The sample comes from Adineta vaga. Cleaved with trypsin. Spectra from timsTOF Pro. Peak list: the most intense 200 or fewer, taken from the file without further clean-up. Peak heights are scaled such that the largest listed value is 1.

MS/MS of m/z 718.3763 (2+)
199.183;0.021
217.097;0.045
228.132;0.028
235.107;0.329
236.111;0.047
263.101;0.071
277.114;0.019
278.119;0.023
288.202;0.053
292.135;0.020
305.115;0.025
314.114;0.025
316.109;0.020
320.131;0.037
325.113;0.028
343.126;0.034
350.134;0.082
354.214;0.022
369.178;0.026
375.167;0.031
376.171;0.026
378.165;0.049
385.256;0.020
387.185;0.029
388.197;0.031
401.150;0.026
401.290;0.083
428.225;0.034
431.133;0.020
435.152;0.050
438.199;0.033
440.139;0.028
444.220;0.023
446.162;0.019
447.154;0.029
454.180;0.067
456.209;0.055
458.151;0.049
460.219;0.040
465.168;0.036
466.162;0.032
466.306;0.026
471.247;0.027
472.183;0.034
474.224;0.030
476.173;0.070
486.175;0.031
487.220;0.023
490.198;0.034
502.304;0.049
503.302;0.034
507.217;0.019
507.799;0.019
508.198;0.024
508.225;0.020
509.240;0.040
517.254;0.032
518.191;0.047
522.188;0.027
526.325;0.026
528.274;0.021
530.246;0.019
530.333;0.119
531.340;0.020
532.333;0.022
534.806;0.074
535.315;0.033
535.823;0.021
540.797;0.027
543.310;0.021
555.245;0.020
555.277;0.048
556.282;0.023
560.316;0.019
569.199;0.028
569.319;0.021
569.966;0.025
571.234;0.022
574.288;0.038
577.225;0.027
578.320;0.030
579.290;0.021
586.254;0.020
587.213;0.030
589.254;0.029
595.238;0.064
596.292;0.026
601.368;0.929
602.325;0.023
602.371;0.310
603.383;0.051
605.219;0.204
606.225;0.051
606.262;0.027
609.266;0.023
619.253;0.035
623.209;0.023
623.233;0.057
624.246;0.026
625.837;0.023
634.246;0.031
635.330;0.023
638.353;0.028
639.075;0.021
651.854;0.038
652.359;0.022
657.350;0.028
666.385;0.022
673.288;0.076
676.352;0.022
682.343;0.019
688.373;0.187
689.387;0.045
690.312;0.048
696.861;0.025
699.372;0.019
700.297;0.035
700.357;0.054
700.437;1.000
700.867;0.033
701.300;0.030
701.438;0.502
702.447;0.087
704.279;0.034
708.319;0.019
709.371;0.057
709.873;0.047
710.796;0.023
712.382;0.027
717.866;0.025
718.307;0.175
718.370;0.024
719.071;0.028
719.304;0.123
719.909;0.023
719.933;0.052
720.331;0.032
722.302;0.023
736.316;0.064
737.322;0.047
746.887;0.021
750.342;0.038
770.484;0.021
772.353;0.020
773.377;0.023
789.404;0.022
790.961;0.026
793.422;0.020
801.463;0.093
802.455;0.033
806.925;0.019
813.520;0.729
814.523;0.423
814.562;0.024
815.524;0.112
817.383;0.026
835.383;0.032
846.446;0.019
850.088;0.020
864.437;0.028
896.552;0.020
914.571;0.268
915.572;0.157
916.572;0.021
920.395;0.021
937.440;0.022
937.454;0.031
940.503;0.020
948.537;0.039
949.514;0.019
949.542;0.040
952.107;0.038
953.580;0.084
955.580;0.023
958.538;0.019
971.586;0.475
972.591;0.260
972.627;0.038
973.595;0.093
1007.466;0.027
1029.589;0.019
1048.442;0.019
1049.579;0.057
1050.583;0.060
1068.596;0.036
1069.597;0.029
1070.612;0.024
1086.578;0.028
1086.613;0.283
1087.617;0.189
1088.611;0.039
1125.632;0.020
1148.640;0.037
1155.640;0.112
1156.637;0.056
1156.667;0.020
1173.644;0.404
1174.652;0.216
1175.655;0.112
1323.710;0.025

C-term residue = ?
Arginine, written R.

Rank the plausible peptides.
DFSDGTLVAEIIR (99%)

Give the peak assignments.
a2: 235.107
a2 isotope: 236.111
b2: 263.101
y2: 288.202
b3: 350.134
internal-DGTL: 387.185
y3: 401.290
b4-H2O: 447.154
b4: 465.168
b5: 522.188
y4: 530.333
y4 isotope: 531.340
y10-H2O++: 534.806
y11-H2O++: 578.320
a6: 595.238
y5: 601.368
y5 isotope: 602.371
b6-H2O: 605.219
b6-H2O isotope: 606.225
b6: 623.233
y12-H2O++: 651.854
y12-H2O++ isotope: 652.359
y6: 700.437
y6 isotope: 701.438
y6 2nd isotope: 702.447
a7: 708.319
prec-H2O++: 709.371
prec-H2O++ isotope: 709.873
b7: 736.316
b7 isotope: 737.322
y7: 813.520
y7 isotope: 814.523
y7 2nd isotope: 815.524
b8-H2O: 817.383
b8: 835.383
y8-H2O: 896.552
y8: 914.571
y8 isotope: 915.572
y8 2nd isotope: 916.572
y9-H2O: 953.580
y9: 971.586
y9 isotope: 972.591
y9 2nd isotope: 973.595
y10-H2O: 1068.596
y10-H2O isotope: 1069.597
y10: 1086.613
y10 isotope: 1087.617
y10 2nd isotope: 1088.611
y11-H2O: 1155.640
y11-H2O isotope: 1156.637
y11: 1173.644
y11 isotope: 1174.652
y11 2nd isotope: 1175.655

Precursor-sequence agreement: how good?
A theoretical m/z of 718.3750 puts the error at +1.8 ppm.

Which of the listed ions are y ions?
y2, y3, y4, y5, y6, y7, y8, y9, y10 and y11.

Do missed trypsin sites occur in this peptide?
No, none.